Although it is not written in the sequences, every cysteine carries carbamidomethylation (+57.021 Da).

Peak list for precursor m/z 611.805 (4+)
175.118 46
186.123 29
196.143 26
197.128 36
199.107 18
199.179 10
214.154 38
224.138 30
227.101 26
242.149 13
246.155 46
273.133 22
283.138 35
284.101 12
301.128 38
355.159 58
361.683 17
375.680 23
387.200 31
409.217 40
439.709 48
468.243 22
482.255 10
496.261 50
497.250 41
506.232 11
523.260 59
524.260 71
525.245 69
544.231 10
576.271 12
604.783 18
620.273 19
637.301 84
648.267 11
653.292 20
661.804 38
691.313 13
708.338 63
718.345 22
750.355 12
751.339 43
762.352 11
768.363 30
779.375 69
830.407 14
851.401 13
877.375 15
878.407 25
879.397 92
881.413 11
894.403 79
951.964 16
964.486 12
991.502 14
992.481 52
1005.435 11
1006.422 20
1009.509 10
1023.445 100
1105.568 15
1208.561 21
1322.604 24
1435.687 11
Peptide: QLYHPEQIINGKEDAANNYAR
Confidence: 0.99
Modified residues: none | Theoretical neutral mass: 2443.1880 Da | Intensity explained: 85% | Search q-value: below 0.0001 | Protein match: Tubulin alpha chain (Q5G916) | Species: Phaeodactylum tricornutum | Measured neutral mass: 2443.191 Da | Stretches of unproven order: Q1-L2, Y3-H4, P5-E6, Q7-I8
Fragment annotation:
y9	1023.445
b7-NH3	879.397
y5	637.301
y8	894.403
b4-H2O	524.260
y7	779.375
b4-NH3	525.245
y6	708.338
y4	523.260
internal-PEQ	355.159
b8-NH3	992.481
b7-H2O++	439.709
y1	175.118
y2	246.155
b6-NH3	751.339
y3	409.217
internal-YH	301.128
y12++	661.804
a2	214.154
b3-H2O	387.200
b6	768.363
b2-H2O	224.138
internal-GK	186.123
internal-PE	227.101
b7-H2O	878.407
y12	1322.604
b6-H2O++	375.680
y13++	718.345
internal-PEQI	468.243
internal-YH-CO	273.133
y11	1208.561
y12-NH3++	653.292
y9-NH3	1006.422
y5-NH3	620.273
internal-PE-CO	199.107
y11++	604.783
y17++	951.964
b9-NH3	1105.568
y8-NH3	877.375
b8-H2O	991.502
y15-NH3++	830.407
y6-NH3	691.313
b2	242.149
y10++	576.271
b6-H2O	750.355
y7-NH3	762.352
y4-NH3	506.232
y9-H2O	1005.435
y13	1435.687
b8	1009.509

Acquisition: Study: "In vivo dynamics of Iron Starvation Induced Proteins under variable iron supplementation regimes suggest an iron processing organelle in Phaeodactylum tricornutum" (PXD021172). Sample organism: Phaeodactylum tricornutum. Recorded for this sample: material: cells. The protease used was trypsin. Instrument of acquisition: Q Exactive Plus.